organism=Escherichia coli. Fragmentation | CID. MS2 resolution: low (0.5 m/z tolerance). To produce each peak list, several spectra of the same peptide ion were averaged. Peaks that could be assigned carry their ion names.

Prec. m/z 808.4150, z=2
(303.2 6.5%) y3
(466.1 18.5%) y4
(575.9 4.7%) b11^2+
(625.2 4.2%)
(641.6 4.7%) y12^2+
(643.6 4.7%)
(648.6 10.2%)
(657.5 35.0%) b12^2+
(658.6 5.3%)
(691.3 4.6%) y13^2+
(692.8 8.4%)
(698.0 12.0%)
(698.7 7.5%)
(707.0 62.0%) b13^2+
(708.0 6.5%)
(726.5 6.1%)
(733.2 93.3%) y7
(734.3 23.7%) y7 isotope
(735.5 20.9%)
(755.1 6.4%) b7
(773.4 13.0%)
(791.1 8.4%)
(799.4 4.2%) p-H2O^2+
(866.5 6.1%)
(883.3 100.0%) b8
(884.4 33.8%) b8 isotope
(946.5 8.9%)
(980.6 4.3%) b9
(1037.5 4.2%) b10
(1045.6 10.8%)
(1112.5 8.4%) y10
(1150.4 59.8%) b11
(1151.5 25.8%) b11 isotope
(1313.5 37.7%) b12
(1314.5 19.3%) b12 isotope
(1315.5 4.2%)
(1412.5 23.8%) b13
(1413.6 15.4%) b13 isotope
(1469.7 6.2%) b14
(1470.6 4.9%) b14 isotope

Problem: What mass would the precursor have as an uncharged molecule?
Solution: M = (m/z − 1.00728) × 2 = 1614.815 Da.

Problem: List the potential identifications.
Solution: SFVAVHNQPGLYVGQ
Match confidence: very strong, 99%

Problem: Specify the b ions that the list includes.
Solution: b7, b8, b9, b10, b11, b12, b13 and b14.

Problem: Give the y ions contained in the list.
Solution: y3, y4, y7, y10, y12 and y13.